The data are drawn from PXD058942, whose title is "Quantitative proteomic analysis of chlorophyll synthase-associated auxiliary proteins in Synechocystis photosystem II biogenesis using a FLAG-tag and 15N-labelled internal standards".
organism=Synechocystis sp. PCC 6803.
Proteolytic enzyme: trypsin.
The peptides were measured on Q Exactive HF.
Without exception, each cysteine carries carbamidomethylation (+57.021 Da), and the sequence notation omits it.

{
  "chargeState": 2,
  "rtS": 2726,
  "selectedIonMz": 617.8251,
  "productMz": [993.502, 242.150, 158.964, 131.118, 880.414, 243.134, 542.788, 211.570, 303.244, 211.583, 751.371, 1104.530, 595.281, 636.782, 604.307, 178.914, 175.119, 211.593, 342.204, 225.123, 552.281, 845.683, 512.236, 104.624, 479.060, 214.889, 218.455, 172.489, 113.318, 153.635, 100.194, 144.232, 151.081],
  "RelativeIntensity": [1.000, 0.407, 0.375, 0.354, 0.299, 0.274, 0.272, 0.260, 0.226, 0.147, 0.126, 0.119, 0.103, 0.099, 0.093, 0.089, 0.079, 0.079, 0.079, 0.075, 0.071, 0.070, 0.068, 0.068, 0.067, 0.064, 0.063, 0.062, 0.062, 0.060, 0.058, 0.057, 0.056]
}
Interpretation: LQLEFTQAER
Probability correct: 0.99
Close rivals: none
Modifications: none | Molecular formula: C54H87N15O18 | Calculated mass: 1233.6354 Da | Precursor error: +0.2 ppm | Matched intensity: 47% | Backbone bonds with an ion: 5 of 9 | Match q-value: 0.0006 | Precursor neutral mass: 1233.636 Da | Order taken from the database: L1-Q2, T6-E9
Interpreted peaks:
175.12 → y1
604.31 → y5
751.37 → y6
880.41 → y7
993.50 → y8
242.15 → b2
1104.53 → y9-NH3
552.28 → y9-H2O²⁺
225.12 → b2-NH3
243.13 → int. LE